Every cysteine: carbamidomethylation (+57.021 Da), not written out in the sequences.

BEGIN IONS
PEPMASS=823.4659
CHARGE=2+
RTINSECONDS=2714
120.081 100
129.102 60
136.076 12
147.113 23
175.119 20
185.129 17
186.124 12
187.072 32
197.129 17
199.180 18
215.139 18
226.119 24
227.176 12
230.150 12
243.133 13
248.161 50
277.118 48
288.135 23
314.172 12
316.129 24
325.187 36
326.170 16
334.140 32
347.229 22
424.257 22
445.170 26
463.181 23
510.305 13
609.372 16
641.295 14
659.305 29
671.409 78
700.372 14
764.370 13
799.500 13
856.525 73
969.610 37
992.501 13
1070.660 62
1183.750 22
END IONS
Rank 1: EGFELTIGKPQVVTK
Match probability: 99%
Modified residues: none
Calculated monoisotopic mass: 1644.9087 Da
Precursor error: +5.2 ppm
Explained intensity: 81%
Cleavages seen: 11 of 14
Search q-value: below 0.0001
From protein: Large ribosomal subunit assembly factor BipA (typA, A0ABY6IB10)
Residues: 405-419
Organism: Streptomyces peucetius
Neutral mass: 1644.917 Da
Stretches of unproven order: E1-G2, P10-V12
Fragment annotation: 120.081 [imm F], 129.102 [y1-H2O], 147.113 [y1], 186.124 [int(GK)], 187.072 [b2], 197.129 [int(LT-H2O)], 215.139 [int(LT)], 226.119 [int(PQ)], 230.150 [y2-H2O], 243.133 [int(EL)], 248.161 [y2], 277.118 [int(FE)], 316.129 [b3-H2O], 325.187 [int(PQV)], 334.140 [b3], 347.229 [y3], 424.257 [int(PQVV)], 445.170 [b4-H2O], 463.181 [b4], 659.305 [b6-H2O], 671.409 [y6], 799.500 [y7], 856.525 [y8], 969.610 [y9], 1070.660 [y10], 1183.750 [y11]

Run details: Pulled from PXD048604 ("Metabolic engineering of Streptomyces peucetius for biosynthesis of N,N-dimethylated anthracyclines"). Taxon: Streptomyces peucetius subsp. caesius. Digest: trypsin. Instrument and fragmentation method: Q Exactive HF, HCD.